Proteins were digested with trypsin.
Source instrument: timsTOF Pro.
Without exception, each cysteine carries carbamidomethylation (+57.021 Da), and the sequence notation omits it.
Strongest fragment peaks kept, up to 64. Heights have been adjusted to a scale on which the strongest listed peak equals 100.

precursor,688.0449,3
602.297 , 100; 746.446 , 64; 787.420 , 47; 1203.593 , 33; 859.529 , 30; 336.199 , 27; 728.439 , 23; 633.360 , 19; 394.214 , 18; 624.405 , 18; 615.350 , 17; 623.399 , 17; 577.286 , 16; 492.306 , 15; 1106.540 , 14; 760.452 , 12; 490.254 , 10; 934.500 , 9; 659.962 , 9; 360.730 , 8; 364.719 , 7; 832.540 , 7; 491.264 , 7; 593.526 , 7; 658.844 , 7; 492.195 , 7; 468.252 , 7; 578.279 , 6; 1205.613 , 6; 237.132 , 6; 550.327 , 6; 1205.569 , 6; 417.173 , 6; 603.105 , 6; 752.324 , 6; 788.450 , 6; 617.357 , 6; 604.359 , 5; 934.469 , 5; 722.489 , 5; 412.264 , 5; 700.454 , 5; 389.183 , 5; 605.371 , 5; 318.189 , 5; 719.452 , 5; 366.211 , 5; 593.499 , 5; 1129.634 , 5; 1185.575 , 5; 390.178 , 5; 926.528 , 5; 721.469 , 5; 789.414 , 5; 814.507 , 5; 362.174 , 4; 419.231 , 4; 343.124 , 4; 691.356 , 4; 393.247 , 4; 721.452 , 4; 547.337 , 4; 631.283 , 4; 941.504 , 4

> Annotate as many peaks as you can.
237.132 = b2, 318.189 = b3-H2O, 336.199 = b3, 364.719 = b7-H2O 2+, 394.214 = y7 2+, 417.173 = int PGDF, 490.254 = y4, 577.286 = y5, 602.297 = y11 2+, 605.371 = a6, 615.350 = b6-H2O, 633.360 = b6, 658.844 = y12 2+, 728.439 = b7-H2O, 746.446 = b7, 787.420 = y7, 859.529 = b8, 1106.540 = y10, 1185.575 = y11-H2O, 1203.593 = y11

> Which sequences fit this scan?
VHVPISIIPGDFPLSSEVR
Certainty: 99%
Runners-up: none

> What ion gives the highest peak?
m/z 602.297, ion y11 2+, the last 11 residues (PGDFPLSSEVR), charge 2+.